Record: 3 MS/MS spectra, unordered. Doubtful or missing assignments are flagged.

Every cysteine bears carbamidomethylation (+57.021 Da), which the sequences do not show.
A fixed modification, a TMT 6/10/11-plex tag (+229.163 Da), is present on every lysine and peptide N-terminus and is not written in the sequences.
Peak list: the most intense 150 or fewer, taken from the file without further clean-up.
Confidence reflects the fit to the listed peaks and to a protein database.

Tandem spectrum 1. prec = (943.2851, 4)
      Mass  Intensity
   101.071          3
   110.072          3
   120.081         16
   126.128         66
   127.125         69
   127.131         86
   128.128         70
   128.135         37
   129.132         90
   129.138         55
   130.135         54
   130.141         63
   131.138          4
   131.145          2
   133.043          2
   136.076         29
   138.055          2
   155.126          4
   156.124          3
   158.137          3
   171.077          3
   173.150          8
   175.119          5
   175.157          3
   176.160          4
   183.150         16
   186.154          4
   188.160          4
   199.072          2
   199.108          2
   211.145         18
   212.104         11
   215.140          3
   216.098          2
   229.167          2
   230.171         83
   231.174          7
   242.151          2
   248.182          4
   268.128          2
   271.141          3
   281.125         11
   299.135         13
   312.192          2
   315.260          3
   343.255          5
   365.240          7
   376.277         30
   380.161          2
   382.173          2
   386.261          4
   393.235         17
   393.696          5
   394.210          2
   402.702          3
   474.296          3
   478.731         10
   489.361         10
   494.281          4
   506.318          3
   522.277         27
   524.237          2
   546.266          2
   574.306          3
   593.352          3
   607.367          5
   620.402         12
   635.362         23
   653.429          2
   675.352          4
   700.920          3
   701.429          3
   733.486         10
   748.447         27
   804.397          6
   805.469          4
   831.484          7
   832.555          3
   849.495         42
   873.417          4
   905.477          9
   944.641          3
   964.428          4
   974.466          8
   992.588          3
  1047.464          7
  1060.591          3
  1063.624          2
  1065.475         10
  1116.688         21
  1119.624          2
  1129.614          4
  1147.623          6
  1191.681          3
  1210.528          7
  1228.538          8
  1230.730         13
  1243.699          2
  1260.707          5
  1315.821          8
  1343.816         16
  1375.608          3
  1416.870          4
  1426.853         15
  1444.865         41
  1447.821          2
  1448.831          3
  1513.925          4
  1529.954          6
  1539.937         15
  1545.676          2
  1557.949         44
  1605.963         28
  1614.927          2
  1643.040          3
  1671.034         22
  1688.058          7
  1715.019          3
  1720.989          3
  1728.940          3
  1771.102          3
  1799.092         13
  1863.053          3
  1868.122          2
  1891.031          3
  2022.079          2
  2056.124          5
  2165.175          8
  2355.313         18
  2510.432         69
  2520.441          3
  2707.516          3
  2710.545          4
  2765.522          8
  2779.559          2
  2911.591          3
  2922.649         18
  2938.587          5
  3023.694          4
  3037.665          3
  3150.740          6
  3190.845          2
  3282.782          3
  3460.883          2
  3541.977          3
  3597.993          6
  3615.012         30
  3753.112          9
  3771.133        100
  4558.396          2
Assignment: YEILTPNSIPKGFMDGKQACVLMIK
Probability correct: 99%
Marked peaks: 376.28 y(1) | 489.36 y(2) | 620.40 y(3) | 733.49 y(4) | 832.56 y(5) | 992.59 y(6) | 1063.62 y(7) | 1191.68 y(8) | 1605.96 y(10) | 1720.99 y(11) | 2056.12 y(14) | 2510.43 y(16) | 2710.55 y(18) | 393.24 b(1) | 522.28 b(2) | 635.36 b(3) | 748.45 b(4) | 849.50 b(5) | 1060.59 b(7) | 1147.62 b(8) | 1260.71 b(9) | 1715.02 b(11) | 2165.18 b(15) | 2707.52 b(18) | 2938.59 b(20) | 3037.67 b(21) | 3150.74 b(22) | 831.48 b(5)-H2O | 1129.61 b(8)-H2O | 365.24 a(1) | 494.28 a(2) | 607.37 a(3) | 1119.62 a(8) | 281.13 int PNS-H2O | 299.14 int PNS | 312.19 int LTP | 905.48 int PKGFMD | 101.07 imm. Q | 120.08 imm. F | 133.04 imm. C(cam) | 136.08 imm. Y | 230.17 intact tag | 126.13 reporter ion | 127.13 reporter ion | 127.13 reporter ion | 128.13 reporter ion | 128.14 reporter ion | 129.13 reporter ion | 129.14 reporter ion | 130.14 reporter ion | 130.14 reporter ion | 131.14 reporter ion | 131.15 reporter ion | 231.17 intact tag M+1

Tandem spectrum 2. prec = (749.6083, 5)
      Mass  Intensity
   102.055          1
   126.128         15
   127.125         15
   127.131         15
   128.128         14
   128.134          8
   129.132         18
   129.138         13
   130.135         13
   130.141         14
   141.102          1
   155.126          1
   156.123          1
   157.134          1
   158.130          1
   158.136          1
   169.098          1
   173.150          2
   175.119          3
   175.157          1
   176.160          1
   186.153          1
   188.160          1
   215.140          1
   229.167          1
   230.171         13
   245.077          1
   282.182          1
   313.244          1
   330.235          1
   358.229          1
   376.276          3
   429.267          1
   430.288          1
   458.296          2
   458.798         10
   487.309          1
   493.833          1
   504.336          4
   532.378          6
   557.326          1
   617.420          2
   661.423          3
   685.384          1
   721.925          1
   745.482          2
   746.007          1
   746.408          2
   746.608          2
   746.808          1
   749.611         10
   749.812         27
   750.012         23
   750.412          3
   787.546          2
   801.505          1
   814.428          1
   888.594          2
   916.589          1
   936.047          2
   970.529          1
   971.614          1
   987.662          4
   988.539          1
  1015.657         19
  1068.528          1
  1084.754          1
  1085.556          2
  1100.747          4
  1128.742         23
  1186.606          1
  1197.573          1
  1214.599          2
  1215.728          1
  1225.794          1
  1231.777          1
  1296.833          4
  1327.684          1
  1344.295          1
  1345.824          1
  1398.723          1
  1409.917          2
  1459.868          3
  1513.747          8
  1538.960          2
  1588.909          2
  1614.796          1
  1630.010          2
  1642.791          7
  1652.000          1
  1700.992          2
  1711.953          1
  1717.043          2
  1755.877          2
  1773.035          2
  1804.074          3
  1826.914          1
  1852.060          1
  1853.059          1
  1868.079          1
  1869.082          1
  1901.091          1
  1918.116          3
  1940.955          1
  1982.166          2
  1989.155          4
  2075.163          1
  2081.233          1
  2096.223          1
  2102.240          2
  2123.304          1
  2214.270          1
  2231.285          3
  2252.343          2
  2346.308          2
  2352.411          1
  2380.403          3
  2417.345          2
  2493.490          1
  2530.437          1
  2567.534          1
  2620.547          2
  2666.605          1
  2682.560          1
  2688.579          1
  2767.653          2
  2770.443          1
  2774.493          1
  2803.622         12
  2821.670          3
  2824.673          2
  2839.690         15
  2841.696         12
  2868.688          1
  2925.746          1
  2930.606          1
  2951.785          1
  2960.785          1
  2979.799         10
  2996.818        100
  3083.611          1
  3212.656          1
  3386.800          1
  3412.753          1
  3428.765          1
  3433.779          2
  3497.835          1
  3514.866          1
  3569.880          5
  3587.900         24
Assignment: not identified

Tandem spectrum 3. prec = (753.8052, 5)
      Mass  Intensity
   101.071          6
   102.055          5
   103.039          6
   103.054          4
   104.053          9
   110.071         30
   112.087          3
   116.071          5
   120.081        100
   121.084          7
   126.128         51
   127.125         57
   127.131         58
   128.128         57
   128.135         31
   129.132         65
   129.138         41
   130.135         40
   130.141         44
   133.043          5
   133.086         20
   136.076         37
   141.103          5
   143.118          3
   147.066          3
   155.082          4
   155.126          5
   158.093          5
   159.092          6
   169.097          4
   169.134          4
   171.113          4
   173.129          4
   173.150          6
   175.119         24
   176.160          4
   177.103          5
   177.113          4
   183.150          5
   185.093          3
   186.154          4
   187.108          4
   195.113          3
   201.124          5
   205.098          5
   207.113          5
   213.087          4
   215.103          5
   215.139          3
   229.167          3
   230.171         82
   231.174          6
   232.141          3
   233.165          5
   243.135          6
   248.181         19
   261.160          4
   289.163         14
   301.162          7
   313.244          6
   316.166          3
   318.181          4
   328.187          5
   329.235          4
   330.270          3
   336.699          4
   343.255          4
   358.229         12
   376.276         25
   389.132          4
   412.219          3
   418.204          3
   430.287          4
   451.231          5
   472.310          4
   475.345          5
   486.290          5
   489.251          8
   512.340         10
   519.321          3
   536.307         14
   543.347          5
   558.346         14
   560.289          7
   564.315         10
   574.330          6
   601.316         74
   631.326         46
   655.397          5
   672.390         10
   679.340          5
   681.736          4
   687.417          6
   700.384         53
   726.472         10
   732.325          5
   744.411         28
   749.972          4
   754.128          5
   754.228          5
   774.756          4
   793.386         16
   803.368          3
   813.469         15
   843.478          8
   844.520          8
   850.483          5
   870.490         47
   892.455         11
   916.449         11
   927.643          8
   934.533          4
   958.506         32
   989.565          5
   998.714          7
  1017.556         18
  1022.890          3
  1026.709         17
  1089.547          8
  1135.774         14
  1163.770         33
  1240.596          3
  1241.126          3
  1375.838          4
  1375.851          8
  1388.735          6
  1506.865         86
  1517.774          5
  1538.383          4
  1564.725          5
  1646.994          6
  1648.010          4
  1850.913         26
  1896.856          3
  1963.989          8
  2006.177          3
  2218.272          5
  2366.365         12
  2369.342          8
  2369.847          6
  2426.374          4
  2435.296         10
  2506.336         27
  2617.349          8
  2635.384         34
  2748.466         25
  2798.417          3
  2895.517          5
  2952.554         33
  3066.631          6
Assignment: QQDVLGFLEANKIGFEEKDIAANEENR
Probability correct: 99%
Marked peaks: 175.12 y(1) | 289.16 y(2) | 418.20 y(3) | 732.33 y(6) | 803.37 y(7) | 916.45 y(8) | 1388.74 y(10) | 1517.77 y(11) | 1850.91 y(14) | 1963.99 y(15) | 2435.30 y(17) | 2506.34 y(18) | 2635.38 y(19) | 2748.47 y(20) | 2895.52 y(21) | 2952.55 y(22) | 358.23 b(1) | 486.29 b(2) | 601.32 b(3) | 700.38 b(4) | 813.47 b(5) | 870.49 b(6) | 1017.56 b(7) | 158.09 y(1)-NH3 | 2617.35 y(19)-H2O | 672.39 a(4) | 989.57 a(7) | 318.18 int LGF | 328.19 int DVL | 543.35 int ANK | 101.07 imm. Q | 102.06 imm. E | 112.09 imm. R-NH3 | 120.08 imm. F | 230.17 intact tag | 126.13 reporter ion | 127.13 reporter ion | 127.13 reporter ion | 128.13 reporter ion | 128.14 reporter ion | 129.13 reporter ion | 129.14 reporter ion | 130.14 reporter ion | 130.14 reporter ion | 121.08 imm. F M+1 | 231.17 intact tag M+1

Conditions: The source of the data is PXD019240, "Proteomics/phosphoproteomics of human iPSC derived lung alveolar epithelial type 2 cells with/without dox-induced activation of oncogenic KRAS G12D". organism=Homo sapiens. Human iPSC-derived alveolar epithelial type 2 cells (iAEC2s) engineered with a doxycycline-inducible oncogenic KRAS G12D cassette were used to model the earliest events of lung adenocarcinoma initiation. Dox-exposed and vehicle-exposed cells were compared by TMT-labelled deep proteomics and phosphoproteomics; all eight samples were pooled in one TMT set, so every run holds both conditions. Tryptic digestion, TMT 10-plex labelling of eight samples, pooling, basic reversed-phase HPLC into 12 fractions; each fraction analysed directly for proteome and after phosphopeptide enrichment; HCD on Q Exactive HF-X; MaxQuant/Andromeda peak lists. The proteins were cleaved with trypsin. Acquisition instrument: Q Exactive HF-X. Charge deconvolution was applied to those fragments whose charge was readable.